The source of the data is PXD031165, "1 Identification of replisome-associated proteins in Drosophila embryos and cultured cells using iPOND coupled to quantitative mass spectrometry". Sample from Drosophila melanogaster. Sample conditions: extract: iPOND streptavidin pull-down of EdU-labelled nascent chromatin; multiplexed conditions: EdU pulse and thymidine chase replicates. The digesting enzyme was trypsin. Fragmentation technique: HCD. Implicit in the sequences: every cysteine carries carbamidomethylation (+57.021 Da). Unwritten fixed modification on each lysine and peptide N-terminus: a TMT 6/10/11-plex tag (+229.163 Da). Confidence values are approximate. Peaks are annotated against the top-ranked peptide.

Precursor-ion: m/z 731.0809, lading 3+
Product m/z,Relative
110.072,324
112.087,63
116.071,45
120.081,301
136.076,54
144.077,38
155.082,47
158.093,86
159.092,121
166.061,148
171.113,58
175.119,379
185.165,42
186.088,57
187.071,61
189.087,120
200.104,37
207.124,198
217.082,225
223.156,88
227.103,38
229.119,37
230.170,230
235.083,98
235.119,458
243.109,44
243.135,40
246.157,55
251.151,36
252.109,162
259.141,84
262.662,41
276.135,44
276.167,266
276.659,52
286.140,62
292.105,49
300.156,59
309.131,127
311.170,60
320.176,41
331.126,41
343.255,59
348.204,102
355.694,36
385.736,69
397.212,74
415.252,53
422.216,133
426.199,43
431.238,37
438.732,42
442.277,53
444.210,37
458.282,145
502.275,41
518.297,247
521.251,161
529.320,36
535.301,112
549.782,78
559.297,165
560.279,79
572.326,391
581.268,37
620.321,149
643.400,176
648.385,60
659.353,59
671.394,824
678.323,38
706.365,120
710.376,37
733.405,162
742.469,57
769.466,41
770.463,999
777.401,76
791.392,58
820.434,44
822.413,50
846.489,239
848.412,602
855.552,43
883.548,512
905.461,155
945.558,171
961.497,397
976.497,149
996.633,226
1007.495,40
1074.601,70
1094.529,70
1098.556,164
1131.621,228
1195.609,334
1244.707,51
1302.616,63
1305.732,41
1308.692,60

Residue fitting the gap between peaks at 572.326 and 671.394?
gap=99.068; residue=valine (V); residue mass=99.068

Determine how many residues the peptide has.
Its length is 18 residues.

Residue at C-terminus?
That is arginine (R).

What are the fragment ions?
175.119 y_1 +R; 276.167 y_2 +T; 518.297 y_4 +IE; 791.392 y_7 +SAD; 848.412 y_8 +G; 961.497 y_9 +I; 1098.556 y_10 +H; 549.782 y_10++; 1195.609 y_11 +P; 1308.692 y_12 +L; 343.255 b_1 +L; 458.282 b_2 +D; 572.326 b_3 +N; 671.394 b_4 +V; 770.463 b_5 +V; 883.548 b_6 +I; 996.633 b_7 +L; 158.093 y_1-NH3; 259.141 y_2-NH3; 643.400 a_4; 742.469 a_5; 855.552 a_6; 171.113 IG internal; 187.071 AD internal; 207.124 PH-CO internal; 223.156 HI-CO internal; 229.119 DI internal; 235.119 PH internal; 243.135 IE internal; 251.151 HI internal; 300.156 ADI internal; 331.126 GSAD internal; 348.204 LPH internal; 110.072 immonium H; 112.087 immonium R-NH3; 230.170 whole tag

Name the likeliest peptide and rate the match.
LDNVVILPHIGSADIETR
Est. probability: 0.99

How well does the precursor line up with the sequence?
The deviation from the calculated m/z of 731.0810 is -0.1 ppm.

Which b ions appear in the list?
b1, b2, b3, b4, b5, b6 and b7.